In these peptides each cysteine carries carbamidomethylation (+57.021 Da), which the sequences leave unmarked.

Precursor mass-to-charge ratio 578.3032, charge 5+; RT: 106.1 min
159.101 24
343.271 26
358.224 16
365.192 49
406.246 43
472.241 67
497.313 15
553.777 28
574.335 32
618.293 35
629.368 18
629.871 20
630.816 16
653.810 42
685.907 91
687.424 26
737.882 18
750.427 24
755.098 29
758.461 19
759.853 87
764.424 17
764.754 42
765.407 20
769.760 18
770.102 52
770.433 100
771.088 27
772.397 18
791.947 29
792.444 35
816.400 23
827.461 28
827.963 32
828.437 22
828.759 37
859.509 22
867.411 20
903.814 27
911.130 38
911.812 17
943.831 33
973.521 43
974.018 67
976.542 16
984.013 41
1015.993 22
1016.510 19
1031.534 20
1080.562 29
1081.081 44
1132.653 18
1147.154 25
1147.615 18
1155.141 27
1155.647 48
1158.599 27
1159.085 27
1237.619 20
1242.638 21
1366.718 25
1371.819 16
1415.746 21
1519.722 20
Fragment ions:
z1 +R	159.101
z6^2	365.192
z7 +V	828.437
z8^2 +D	472.241
z9^2 +Y	553.777
z10^2 +E	618.293
z11^2 +A	653.810
z13^2 +DP	759.853
z14^2 +L	816.400
z21^3	772.397
c3 +YKP	406.246
c5 +AP	574.335
c6 +L	687.424
c7 +A	758.461
c8 +T	859.509
c12^2	629.368
c13^2 +L	685.907
c15^2 +DP	791.947
c16^2 +A	827.461
c18^2 +EY	973.521
c20^2 +DV	1080.562
c12^2 M+1	629.871
c15^2 M+1	792.444
c16^2 M+1	827.963
c18^2 M+1	974.018
Call: YKPAPLATLPSTLDPAEYDVSPETRR
ID confidence: confident
Mods: none; Monoisotopic mass: 2886.4763 Da; Precursor mass error: +1.1 ppm; Bonds covered: 14 of 25; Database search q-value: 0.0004; Protein: NADH dehydrogenase [ubiquinone] 1 beta subcomplex subunit 4 (Ndufb4, Q9CQC7); Location: 6-31; Observed mass: 2886.480 Da

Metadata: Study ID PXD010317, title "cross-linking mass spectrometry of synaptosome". Sample: Mus musculus. Sample details: run type: fraction series; strain: C57BL/6; material: cerebellum; extract: synaptosome fraction; treatment: DSSO cross-linking; fraction: SCX fraction 17. Proteolysis was carried out with trypsin. Spectra from LTQ Orbitrap Elite, fragmentation method ETD.